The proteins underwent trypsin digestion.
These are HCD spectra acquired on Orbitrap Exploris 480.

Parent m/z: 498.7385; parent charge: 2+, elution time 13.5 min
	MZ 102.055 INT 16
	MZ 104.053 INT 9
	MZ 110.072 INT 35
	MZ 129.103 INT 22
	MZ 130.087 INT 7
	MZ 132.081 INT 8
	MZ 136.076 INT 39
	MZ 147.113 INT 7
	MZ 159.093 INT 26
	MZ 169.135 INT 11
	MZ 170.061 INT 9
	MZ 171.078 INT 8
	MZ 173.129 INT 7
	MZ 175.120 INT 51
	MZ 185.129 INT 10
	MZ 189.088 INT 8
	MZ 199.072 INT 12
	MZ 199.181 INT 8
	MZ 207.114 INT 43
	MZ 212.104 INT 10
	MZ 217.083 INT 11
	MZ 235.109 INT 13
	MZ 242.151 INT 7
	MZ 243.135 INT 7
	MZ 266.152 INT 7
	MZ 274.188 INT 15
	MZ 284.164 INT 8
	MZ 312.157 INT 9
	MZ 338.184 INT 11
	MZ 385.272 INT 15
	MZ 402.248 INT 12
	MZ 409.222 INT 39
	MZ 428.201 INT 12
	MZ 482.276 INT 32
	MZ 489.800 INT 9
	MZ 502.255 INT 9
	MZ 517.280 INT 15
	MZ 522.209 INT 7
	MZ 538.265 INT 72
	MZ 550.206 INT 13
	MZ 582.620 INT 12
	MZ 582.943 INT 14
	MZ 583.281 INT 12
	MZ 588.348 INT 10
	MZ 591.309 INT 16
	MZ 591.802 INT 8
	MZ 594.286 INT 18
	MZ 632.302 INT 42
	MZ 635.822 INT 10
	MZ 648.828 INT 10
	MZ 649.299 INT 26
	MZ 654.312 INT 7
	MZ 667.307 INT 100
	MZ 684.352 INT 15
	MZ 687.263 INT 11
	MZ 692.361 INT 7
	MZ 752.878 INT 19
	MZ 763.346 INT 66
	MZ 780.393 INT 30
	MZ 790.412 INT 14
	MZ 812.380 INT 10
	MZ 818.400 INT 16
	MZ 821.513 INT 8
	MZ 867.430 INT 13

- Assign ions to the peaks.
  175.120	y1 +R
338.184	y2 +Y
409.222	y3 +A
538.265	y4 +E
667.307	y5 +E
780.393	y6 +I
867.430	y7 +S
217.083	b2 +ES
649.299	y5-H2O
199.072	b2-H2O
312.157	b3-H2O
102.055	a1
189.088	a2
136.076	imm. Y

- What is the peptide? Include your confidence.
  ESIEEAYR
Posterior probability: 99%

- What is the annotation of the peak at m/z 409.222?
  The peak at m/z 409.222 comes from y3, that is, the last 3 residues (AYR), charge 1+.

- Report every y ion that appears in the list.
  y1, y2, y3, y4, y5, y6 and y7.

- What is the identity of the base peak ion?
  The peak at m/z 667.307 belongs to y5, i.e. the last 5 residues (EEAYR), charge 1+.